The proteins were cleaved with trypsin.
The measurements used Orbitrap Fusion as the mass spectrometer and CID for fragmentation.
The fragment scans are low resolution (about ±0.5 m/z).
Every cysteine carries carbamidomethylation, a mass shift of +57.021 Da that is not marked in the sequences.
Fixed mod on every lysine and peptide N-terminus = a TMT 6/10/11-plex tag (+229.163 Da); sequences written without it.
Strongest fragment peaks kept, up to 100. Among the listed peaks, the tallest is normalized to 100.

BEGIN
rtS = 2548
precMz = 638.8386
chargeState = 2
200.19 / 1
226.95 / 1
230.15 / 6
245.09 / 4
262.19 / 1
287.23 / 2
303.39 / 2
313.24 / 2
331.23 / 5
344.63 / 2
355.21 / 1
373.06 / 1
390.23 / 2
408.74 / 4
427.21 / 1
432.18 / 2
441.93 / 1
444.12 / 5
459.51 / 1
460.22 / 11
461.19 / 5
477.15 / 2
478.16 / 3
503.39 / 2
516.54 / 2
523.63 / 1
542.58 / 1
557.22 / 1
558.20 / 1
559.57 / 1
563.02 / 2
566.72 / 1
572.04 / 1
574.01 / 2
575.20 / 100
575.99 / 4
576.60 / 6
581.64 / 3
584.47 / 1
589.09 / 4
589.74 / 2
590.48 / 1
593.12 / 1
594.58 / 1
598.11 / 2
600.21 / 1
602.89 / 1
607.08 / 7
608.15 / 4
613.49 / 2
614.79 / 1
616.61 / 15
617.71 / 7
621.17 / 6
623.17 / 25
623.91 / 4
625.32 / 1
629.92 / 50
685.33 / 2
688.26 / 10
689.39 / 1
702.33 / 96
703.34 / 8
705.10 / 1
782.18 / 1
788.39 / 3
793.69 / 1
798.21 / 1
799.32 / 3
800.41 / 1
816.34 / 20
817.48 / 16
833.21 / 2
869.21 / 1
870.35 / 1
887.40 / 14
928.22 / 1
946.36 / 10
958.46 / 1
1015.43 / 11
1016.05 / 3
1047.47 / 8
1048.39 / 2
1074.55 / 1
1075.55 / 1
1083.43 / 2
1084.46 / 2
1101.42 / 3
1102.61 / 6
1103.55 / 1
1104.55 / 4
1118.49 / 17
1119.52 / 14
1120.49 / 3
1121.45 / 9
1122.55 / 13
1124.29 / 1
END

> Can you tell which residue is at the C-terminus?
The residue is arginine (R).

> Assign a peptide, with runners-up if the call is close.
TEDLQAQSR, 99%

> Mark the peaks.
{"y(3)": 390.23, "y(6)": 702.33, "y(8)": 946.36, "b(1)": 331.23, "b(2)": 460.22, "b(3)": 575.20, "b(4)": 688.26, "b(5)": 816.34, "b(6)": 887.40, "b(7)": 1015.43, "b(8)": 1102.61, "y(2)-NH3": 245.09, "y(4)-NH3": 444.12, "a(5)": 788.39, "p-H2O²⁺": 629.92, "b(4) M+1": 689.39, "y(6) M+1": 703.34, "b(8) M+1": 1103.55}

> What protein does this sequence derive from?
Uncharacterized protein (PAPYR_4969, A0ABQ8UME4), residues 995 to 1003.

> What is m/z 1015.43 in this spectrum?
m/z 1015.43 represents b(7), namely the first 7 residues (TEDLQAQ), charge 1+.

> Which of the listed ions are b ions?
b1, b2, b3, b4, b5, b6, b7 and b8.

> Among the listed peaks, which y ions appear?
y3, y6 and y8.